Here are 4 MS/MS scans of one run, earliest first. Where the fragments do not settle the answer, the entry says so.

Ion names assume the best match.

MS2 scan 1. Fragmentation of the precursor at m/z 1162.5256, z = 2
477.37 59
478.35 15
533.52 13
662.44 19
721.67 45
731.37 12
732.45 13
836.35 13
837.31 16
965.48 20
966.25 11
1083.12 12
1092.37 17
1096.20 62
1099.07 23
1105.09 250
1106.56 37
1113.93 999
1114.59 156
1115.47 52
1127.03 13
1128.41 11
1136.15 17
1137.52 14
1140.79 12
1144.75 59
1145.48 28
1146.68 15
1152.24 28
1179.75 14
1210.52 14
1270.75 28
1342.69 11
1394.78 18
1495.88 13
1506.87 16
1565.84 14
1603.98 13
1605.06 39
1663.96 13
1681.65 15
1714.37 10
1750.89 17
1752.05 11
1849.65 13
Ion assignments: 477.37 = y2, 965.48 = y6, 1145.48 = b8, 731.37 = b5-H3PO4, 1113.93 = parent-H3PO4++, 478.35 = y2 iso1
Rank 1: [+229.1629]-ESSES[+79.9663]TNTTIEDEDTK[+229.1629]
Estimated probability: 70%
Other contenders: [+229.1629]-ESSEST[+79.9663]NTTIEDEDTK[+229.1629] (confidence 15%)
These differ only in where the modification sits.

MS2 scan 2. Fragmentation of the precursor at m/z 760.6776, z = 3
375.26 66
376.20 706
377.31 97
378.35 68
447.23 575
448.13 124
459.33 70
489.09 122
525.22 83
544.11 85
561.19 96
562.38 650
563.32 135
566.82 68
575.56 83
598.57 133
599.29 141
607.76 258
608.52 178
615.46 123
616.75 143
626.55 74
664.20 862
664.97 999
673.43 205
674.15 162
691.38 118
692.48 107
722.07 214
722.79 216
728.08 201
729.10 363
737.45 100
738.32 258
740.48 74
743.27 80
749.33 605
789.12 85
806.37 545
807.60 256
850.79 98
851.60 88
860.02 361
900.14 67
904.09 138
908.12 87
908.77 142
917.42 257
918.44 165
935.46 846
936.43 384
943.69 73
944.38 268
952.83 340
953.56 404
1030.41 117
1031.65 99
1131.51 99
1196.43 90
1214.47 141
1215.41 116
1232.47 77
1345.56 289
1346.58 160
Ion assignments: 376.20 = y1, 447.23 = y2, 562.38 = y3, 691.38 = y4, 806.37 = y5, 935.46 = y6, 575.56 = y8++, 1030.41 = b7, 1232.47 = b9, 1345.56 = b10, 860.02 = b13++, 952.83 = b15++, 1214.47 = b9-H2O, 607.76 = b9-H2O++, 664.20 = b10-H2O++, 850.79 = b13-H2O++, 904.09 = b15-H3PO4++, 943.69 = b15-H2O++, 616.75 = b9++ or y9-H2O++, 673.43 = b10++ or y4-H2O, 917.42 = b14++ or y6-H2O, 1131.51 = b8 or y8-H2O, 728.08 = parent-H3PO4+++, 377.31 = y1 iso1, 448.13 = y2 iso1, 563.32 = y3 iso1, 936.43 = y6 iso1, 1215.41 = b9-H2O iso1, 1346.58 = b10 iso1
Rank 1: [+229.1629]-ES[+79.9663]SDSTNTTIEDEDAK[+229.1629]
Estimated probability: 80%
Other contenders: [+229.1629]-ESS[+79.9663]DSTNTTIEDEDAK[+229.1629] (confidence 10%); [+229.1629]-ESSDS[+79.9663]TNTTIEDEDAK[+229.1629] (confidence 5%)
These differ only in where the modification sits.

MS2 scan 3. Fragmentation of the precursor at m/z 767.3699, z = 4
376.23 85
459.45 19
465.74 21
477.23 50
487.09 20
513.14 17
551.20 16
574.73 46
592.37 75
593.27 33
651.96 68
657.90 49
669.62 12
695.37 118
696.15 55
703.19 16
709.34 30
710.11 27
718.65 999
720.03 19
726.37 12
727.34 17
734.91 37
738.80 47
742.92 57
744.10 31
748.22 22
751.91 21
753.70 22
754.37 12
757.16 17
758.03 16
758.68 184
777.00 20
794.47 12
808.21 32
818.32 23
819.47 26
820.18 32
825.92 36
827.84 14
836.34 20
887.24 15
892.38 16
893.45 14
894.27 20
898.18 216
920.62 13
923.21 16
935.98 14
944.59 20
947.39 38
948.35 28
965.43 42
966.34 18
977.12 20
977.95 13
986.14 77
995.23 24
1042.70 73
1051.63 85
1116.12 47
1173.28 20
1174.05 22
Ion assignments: 376.23 = y1, 477.23 = y2, 592.37 = y3, 965.43 = y6, 995.23 = b14++, 1051.63 = b15++, 1116.12 = b16++, 947.39 = y6-H2O, 593.27 = y3 iso1, 948.35 = y6-H2O iso1, 966.34 = y6 iso1
Rank 1: [+229.1629]-NDGVK[+229.1629]ESS[+79.9663]ESTNTTIEDEDTK[+229.1629]
Estimated probability: 35%
Other contenders: [+229.1629]-NDGVK[+229.1629]ES[+79.9663]SESTNTTIEDEDTK[+229.1629] (confidence 35%); [+229.1629]-NDGVK[+229.1629]ESSES[+79.9663]TNTTIEDEDTK[+229.1629] (confidence 15%); [+229.1629]-NDGVK[+229.1629]ESSEST[+79.9663]NTTIEDEDTK[+229.1629] (confidence 5%)
These differ only in where the modification sits.

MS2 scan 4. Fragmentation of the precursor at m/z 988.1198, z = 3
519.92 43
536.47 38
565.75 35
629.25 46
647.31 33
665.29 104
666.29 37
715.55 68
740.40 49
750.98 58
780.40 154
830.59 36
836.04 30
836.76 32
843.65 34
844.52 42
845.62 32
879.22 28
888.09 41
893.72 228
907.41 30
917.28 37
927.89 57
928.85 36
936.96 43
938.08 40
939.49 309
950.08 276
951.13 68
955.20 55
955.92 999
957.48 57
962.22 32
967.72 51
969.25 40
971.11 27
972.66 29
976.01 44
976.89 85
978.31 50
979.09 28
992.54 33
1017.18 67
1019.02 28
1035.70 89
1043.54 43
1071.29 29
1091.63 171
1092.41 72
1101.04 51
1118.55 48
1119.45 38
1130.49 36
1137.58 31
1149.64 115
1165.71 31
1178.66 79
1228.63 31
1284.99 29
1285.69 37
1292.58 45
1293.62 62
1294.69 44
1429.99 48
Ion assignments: 536.47 = y2, 665.29 = y3, 780.40 = y4, 992.54 = y6, 1091.63 = y7, 1178.66 = y8, 715.55 = y10++, 750.98 = y11++, 1118.55 = y17++, 1228.63 = b8, 1035.70 = b16++, 1149.64 = b18++, 629.25 = b4-H3PO4, 1130.49 = b8-H3PO4, 936.96 = b15-H3PO4++, 976.89 = b15-H2O++, 955.92 = parent-H3PO4+++, 666.29 = y3 iso1
Rank 1: [+229.1629]-ESNS[+79.9663]NQC[+57.0215]VYAAHNSVVIDEC[+57.0215]K[+229.1629]
Estimated probability: 55%
Other contenders: [+229.1629]-ES[+79.9663]NSNQC[+57.0215]VYAAHNSVVIDEC[+57.0215]K[+229.1629] (confidence 40%)
These differ only in where the modification sits.

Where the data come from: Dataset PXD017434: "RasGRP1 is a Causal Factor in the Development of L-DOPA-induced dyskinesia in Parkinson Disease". The origin of the sample is Mus musculus. Striatum lysed in RIPA, acetone precipitated, reduced/alkylated, trypsin digested, TMT labelled and pooled; phosphopeptides enriched with Fe-NTA; nanoLC on PepMap C18 (240 min gradient), Orbitrap Fusion SPS-MS3. Recorded for this sample: material: striatum; treatment: L-DOPA; extract: phosphopeptide enrichment (Fe-NTA). Digestion enzyme: trypsin. These are CID spectra acquired on Orbitrap Fusion. Fragment tolerance: 0.5 m/z.